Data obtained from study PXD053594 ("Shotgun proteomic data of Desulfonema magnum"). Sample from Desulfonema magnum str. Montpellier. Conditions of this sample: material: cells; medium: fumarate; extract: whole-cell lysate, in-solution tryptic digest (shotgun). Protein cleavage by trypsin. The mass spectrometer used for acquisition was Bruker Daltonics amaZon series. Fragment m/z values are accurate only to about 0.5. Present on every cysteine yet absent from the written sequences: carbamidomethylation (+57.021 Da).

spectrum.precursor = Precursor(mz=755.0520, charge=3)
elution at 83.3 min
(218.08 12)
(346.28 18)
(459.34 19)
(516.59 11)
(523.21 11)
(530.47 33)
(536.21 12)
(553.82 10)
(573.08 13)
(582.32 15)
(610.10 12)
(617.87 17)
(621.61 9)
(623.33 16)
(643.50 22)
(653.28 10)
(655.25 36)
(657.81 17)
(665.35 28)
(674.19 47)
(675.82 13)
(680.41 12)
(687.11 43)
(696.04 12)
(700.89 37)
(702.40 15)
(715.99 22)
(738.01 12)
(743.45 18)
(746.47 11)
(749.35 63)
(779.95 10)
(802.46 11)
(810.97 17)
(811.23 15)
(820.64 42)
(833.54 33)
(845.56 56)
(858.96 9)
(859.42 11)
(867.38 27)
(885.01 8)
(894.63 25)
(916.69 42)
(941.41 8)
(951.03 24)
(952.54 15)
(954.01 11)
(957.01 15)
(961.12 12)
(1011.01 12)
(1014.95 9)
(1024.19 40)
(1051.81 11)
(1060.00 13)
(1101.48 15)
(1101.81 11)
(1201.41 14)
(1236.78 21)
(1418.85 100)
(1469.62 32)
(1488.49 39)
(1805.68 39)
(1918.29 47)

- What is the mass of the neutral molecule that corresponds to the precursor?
  2262.134 Da, calculated as (m/z − 1.00728) × 3.

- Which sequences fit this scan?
  IMIHQPIGGSQGQASDIAIQAK 0.99

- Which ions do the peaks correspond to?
  346.28: y3; 459.34: y4; 530.47: y5; 573.08: b11-18^2; 623.33: b5; 643.50: y6; 665.35: b13-18^2; 687.11: y14^2; 700.89: b14-18^2; 702.40: b6-18; 715.99: y15^2; 749.35: parent-18^3; 810.97: b16^2; 833.54: b7; 845.56: y8; 867.38: b17^2; 885.01: y18^2; 916.69: y9; 1101.81: y11; 1418.85: b14

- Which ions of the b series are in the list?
  b5, b7, b14, b16 and b17.

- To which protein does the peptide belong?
  ATP-dependent Clp protease proteolytic subunit (clpP, A0A975BM90), residues 120 to 141.

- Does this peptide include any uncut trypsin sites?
  No missed cleavages.

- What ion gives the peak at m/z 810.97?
  The ion b16^2 gives the peak at m/z 810.97; it corresponds to the first 16 residues (IMIHQPIGGSQGQASD), charge 2+.